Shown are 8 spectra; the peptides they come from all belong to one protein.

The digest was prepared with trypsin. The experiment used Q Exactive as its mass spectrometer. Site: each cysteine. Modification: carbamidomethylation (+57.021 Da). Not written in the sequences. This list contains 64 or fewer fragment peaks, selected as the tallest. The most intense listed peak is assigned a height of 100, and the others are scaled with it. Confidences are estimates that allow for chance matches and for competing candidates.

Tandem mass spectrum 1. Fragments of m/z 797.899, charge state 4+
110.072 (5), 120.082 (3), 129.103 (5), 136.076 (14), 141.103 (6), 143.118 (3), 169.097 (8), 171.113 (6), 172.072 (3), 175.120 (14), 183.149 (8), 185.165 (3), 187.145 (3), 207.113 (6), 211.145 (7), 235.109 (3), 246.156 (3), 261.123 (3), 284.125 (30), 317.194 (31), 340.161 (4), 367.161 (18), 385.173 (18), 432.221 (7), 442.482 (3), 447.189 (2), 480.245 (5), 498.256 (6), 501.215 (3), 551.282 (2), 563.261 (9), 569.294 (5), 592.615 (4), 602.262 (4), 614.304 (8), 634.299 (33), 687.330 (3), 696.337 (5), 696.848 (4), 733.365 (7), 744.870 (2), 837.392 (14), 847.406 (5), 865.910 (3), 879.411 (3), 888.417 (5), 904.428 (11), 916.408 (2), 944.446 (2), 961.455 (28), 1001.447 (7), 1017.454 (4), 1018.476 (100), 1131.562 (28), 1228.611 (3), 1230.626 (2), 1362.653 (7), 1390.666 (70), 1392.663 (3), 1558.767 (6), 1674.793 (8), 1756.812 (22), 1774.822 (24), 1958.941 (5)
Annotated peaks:
175.120 y1 +R
246.156 y2 +A
317.194 y3 +A
432.221 y4 +D
563.261 y5 +M
634.299 y6 +A
733.365 y7 +V
847.406 y8 +N
904.428 y9 +G
961.455 y10 +G
1018.476 y11 +G
1131.562 y12 +I
1230.626 y13 +V
235.109 b2 +AY
501.215 b4 +EH
602.262 b5 +T
916.408 b8 +KAD
1017.454 b9 +T
614.304 b11(2+) +PL
1390.666 b12 +Y
1558.767 b14 +PA
837.392 b15(2+) +D
1774.822 b16 +T
944.446 b17(2+) +I
1958.941 b18 +A
1228.611 b24(2+)
1001.447 y11-NH3
687.330 b12-NH3(2+)
1756.812 b16-H2O
879.411 b16-NH3(2+)
207.113 a2
888.417 a8
141.103 PA-CO internal
143.118 AV-CO internal
169.097 PA internal
171.113 AV internal
172.072 GN internal
183.149 PL-CO internal
211.145 PL internal
261.123 YP internal
284.125 PAD internal
385.173 ADTP internal
447.189 YPAD internal
498.256 PADTI internal
569.294 PADTIA internal
110.072 Imm-H
136.076 Imm-Y
Proposed peptides:
- AYEHTKADTPLYPADTIAVIGGGNVAMDAAR, 99%

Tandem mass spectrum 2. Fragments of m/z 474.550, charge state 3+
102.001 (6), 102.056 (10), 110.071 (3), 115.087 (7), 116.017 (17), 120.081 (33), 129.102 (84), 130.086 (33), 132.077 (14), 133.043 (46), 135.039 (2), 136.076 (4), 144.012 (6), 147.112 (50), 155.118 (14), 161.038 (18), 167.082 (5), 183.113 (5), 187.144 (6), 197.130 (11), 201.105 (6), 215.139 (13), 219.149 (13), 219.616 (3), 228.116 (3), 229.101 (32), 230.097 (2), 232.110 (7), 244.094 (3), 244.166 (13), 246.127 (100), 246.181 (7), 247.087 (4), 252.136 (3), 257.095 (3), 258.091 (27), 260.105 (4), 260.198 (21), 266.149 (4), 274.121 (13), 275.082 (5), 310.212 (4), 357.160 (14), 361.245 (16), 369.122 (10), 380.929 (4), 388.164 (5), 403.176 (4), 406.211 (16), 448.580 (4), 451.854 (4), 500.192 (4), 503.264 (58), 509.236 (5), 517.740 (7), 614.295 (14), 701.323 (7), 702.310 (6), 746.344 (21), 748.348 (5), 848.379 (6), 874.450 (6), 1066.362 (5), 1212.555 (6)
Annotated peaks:
147.112 y1 +K
246.181 y2 +V
406.211 y3 +C
503.264 y4 +P
252.136 y4(2+)
746.344 y6 +NE
874.450 y7 +K
517.740 y8(2+) +C
274.121 b2 +CL
388.164 b3 +N
129.102 y1-H2O
130.086 y1-NH3
614.295 y5-H2O
133.043 a1
246.127 a2
230.097 PC-CO internal
232.110 CV-CO internal
244.094 NE internal
247.087 NC-CO internal
258.091 PC internal
260.105 CV internal
275.082 NC internal
357.160 PCV internal
403.176 NCK internal
102.056 Imm-E
Proposed peptides:
- CLNCKNEPCVK, 99%

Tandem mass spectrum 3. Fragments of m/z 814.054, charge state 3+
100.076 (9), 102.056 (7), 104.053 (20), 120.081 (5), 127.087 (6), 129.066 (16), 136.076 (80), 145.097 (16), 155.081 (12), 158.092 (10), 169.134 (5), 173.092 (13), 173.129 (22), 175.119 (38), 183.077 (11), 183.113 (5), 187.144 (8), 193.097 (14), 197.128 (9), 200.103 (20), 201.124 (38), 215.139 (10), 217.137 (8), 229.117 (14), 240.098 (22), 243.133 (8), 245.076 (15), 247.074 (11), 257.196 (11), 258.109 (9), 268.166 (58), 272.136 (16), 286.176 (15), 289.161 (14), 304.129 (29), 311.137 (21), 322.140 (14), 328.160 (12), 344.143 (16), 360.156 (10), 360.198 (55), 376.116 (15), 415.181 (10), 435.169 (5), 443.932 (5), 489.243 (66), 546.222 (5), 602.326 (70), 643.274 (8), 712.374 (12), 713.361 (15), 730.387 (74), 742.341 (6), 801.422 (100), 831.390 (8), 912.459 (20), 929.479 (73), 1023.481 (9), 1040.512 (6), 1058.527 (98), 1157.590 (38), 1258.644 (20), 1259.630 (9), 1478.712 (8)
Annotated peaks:
175.119 y1 +R
289.161 y2 +N
360.198 y3 +A
489.243 y4 +E
602.326 y5 +I
730.387 y6 +Q
801.422 y7 +A
929.479 y8 +Q
1058.527 y9 +E
1157.590 y10 +V
1258.644 y11 +T
1478.712 y13 +GY
173.092 b2 +AT
286.176 b3 +L
831.390 b8
158.092 y1-NH3
272.136 y2-NH3
712.374 y6-H2O
713.361 y6-NH3
912.459 y8-NH3
1040.512 y9-H2O
155.081 b2-H2O
268.166 b3-H2O
643.274 b6-H2O
742.341 b7-H2O
145.097 a2
173.129 TV-CO internal
183.113 TV-H2O internal
187.144 TL-CO internal
197.128 TL-H2O internal
200.103 QA internal
201.124 TV internal
215.139 TL internal
229.117 EV internal
240.098 EQ-H2O internal
243.133 IE internal
245.076 DE internal
247.074 MD internal
258.109 EQ internal
304.129 GYT-H2O internal
322.140 GYT internal
328.160 QAQ internal
344.143 DEV internal
360.156 LMD internal
376.116 MDE internal
415.181 DEVA internal
102.056 Imm-E
104.053 Imm-M
136.076 Imm-Y
Proposed peptides:
- ATLMDEVAMGYTVEQAQIEANR, 99%

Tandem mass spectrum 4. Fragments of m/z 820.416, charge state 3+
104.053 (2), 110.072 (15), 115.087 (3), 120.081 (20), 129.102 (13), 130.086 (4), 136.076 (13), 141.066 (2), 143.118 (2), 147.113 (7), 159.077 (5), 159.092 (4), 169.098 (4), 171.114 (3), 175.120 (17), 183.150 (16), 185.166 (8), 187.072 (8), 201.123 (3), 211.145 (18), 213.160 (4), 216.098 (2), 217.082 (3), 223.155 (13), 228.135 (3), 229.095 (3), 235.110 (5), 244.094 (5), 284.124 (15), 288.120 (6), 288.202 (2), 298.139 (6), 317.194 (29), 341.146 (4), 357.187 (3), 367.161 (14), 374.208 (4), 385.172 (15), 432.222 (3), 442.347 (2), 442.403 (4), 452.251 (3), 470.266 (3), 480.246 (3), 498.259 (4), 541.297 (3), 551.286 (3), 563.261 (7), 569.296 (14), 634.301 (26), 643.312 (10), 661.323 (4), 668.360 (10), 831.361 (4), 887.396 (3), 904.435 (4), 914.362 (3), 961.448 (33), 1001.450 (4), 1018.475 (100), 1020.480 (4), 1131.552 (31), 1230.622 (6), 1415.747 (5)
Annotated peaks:
175.120 y1 +R
317.194 y3 +AA
432.222 y4 +D
563.261 y5 +M
634.301 y6 +A
904.435 y9 +GNV
961.448 y10 +G
1018.475 y11 +G
1131.552 y12 +I
1230.622 y13 +V
187.072 b2 +AD
288.120 b3 +T
385.172 b4 +P
498.259 b5 +L
661.323 b6 +Y
887.396 y9-NH3
1001.450 y11-NH3
367.161 b4-H2O
480.246 b5-H2O
643.312 b6-H2O
159.077 a2
470.266 a5
143.118 AV-CO internal
169.098 PA internal
171.114 AV internal
183.150 PL-CO internal
185.166 VI-CO internal
211.145 PL internal
213.160 VI internal
217.082 DT internal
228.135 IGG internal
229.095 GGN internal
284.124 PAD internal
374.208 PLY internal
569.296 PADTIA internal
104.053 Imm-M
136.076 Imm-Y
Proposed peptides:
- ADTPLYPADTIAVIGGGNVAMDAAR, 99%

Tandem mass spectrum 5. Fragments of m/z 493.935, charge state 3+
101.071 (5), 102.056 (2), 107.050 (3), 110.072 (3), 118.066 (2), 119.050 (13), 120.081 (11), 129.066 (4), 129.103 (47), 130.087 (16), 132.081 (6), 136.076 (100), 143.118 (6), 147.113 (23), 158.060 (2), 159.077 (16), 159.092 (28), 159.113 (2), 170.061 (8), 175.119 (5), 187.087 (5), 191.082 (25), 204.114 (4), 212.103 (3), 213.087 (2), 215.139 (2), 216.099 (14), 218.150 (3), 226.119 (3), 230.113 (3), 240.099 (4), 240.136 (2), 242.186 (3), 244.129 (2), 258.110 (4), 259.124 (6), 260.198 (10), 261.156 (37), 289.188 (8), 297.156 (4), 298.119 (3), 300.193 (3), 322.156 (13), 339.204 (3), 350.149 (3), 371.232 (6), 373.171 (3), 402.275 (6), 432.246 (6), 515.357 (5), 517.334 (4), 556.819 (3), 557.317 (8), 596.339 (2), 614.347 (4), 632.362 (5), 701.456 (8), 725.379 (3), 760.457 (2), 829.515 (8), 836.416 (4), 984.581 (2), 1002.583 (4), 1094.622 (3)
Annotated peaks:
147.113 y1 +K
260.198 y2 +L
517.334 y4 +KE
632.362 y5 +D
760.457 y6 +K
1002.583 y8 +EL
350.149 b2 +YW
129.103 y1-H2O
130.087 y1-NH3
242.186 y2-H2O
371.232 y3-H2O
614.347 y5-H2O
984.581 y8-H2O
556.819 y9-H2O(2+)
557.317 y9-NH3(2+)
322.156 a2
230.113 QE-CO internal
240.099 QE-H2O internal
244.129 KD internal
258.110 QE internal
373.171 DKE internal
101.071 Imm-Q
102.056 Imm-E
136.076 Imm-Y
159.092 Imm-W
Proposed peptides:
- YWQELKDKELK, 98%

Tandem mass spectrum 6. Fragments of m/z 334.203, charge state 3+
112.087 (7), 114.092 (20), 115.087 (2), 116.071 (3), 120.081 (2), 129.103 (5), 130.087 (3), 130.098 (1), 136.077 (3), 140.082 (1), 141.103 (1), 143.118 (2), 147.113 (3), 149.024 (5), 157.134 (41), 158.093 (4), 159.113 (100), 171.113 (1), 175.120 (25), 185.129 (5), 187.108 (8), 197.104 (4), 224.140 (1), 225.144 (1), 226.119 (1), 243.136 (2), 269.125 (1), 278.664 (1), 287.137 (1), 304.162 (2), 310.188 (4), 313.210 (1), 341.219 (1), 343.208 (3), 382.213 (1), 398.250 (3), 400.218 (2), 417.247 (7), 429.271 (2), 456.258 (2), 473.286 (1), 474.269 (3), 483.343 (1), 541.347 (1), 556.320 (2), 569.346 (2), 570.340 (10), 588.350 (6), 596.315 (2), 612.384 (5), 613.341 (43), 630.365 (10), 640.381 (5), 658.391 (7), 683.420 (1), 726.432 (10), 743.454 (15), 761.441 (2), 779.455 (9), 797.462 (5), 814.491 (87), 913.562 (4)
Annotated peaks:
175.120 y1 +R
304.162 y2 +E
417.247 y3 +L
630.365 y5 +GR
743.454 y6 +I
814.491 y7 +A
913.562 y8 +V
187.108 b2 +SV
158.093 y1-NH3
287.137 y2-NH3
400.218 y3-NH3
556.320 y4-NH3
278.664 y4-NH3(2+)
613.341 y5-NH3
726.432 y6-NH3
797.462 y7-NH3
159.113 a2
143.118 VA-CO internal
157.134 AI-CO internal
171.113 VA internal
185.129 AI internal
243.136 LE internal
341.219 VAIG internal
398.250 AIGR internal
456.258 GRLE internal
112.087 Imm-R-NH3
Proposed peptides:
- SVAIGRLER, 99%

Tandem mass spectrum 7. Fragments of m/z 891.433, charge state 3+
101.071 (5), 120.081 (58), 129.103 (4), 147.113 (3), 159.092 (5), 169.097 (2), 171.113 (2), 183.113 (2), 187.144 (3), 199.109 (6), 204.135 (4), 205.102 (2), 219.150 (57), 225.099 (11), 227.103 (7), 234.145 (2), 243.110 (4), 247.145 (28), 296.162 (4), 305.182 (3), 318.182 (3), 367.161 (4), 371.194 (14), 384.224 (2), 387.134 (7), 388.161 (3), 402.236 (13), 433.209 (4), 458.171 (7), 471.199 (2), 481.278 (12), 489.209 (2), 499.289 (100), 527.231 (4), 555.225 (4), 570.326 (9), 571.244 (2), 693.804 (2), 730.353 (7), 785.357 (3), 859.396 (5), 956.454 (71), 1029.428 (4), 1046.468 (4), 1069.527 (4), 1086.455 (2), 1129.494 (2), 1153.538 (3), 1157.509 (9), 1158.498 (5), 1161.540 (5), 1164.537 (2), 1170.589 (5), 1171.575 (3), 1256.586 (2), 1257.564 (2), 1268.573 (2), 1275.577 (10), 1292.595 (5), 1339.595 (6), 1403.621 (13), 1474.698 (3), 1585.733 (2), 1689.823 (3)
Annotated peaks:
147.113 y1 +K
204.135 y2 +G
305.182 y3 +T
402.236 y4 +P
499.289 y5 +P
570.326 y6 +A
730.353 y7 +C
859.396 y8 +E
956.454 y9 +P
1170.589 y11 +TI
247.145 b2 +FV
318.182 b3 +A
433.209 b4 +D
1161.540 b9
1275.577 b10 +N
129.103 y1-H2O
384.224 y4-H2O
481.278 y5-H2O
1257.564 b10-H2O
693.804 b11-NH3(2+)
1585.733 b13-H2O
219.150 a2
169.097 AP internal
171.113 VA internal
199.109 PT internal
227.103 PE internal
243.110 QN internal
296.162 PPT internal
387.134 PEC internal
458.171 PECA internal
555.225 PECAP internal
101.071 Imm-Q
120.081 Imm-F
159.092 Imm-W
Proposed peptides:
- FVADWEREQNQVTIPECAPPTGK, 99%

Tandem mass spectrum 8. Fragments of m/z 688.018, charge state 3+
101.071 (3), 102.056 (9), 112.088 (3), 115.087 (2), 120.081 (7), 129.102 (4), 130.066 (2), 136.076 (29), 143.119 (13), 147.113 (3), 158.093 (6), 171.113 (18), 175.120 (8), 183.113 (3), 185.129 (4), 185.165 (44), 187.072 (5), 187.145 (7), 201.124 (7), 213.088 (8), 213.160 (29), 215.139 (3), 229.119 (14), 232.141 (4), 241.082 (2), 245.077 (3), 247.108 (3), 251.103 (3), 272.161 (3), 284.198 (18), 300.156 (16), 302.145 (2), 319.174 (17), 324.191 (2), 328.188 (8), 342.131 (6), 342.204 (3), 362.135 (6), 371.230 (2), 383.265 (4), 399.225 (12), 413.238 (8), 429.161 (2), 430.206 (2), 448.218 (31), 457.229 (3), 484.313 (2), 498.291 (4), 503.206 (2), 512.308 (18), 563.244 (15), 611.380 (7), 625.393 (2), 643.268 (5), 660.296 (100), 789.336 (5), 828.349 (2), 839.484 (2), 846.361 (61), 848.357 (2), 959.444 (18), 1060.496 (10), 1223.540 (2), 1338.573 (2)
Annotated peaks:
175.120 y1 +R
232.141 y2 +G
319.174 y3 +S
448.218 y4 +E
563.244 y5 +D
660.296 y6 +P
789.336 y7 +E
846.361 y8 +G
959.444 y9 +L
1060.496 y10 +T
1338.573 y12 +DY
213.160 b2 +VI
284.198 b3 +A
383.265 b4 +V
512.308 b5 +E
611.380 b6 +V
839.484 b8 +LD
158.093 y1-NH3
302.145 y3-NH3
430.206 y4-H2O
643.268 y6-NH3
828.349 y8-H2O
185.165 a2
484.313 a5
143.119 AV-CO internal
171.113 AV internal
185.129 IA internal
187.072 GE internal
187.145 TL-CO internal
201.124 VE-CO internal
213.088 PD internal
215.139 TL internal
229.119 VE internal
245.077 DE internal
272.161 TLG internal
300.156 AVE internal
324.191 EVL-H2O internal
328.188 VEV internal
342.131 EPD internal
342.204 EVL internal
399.225 AVEV internal
413.238 IAVE internal
429.161 PDES internal
457.229 EVLD internal
102.056 Imm-E
112.088 Imm-R-NH3
136.076 Imm-Y
Proposed peptides:
- VIAVEVLDYTLGEPDESGR, 99%

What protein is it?
NADPH-dependent glutamate synthase (sudA, A0A0B7GTF1, Treponema phagedenis).

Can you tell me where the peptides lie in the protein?
YWQELKDKELK (21-31), ATLMDEVAMGYTVEQAQIEANR (52-73), CLNCKNEPCVK (74-84), SVAIGRLER (147-155), FVADWEREQNQVTIPECAPPTGK (156-178), AYEHTKADTPLYPADTIAVIGGGNVAMDAAR (305-335), ADTPLYPADTIAVIGGGNVAMDAAR (311-335), VIAVEVLDYTLGEPDESGR (390-408).

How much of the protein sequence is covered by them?
That is 126 of 500 residues, so 25%.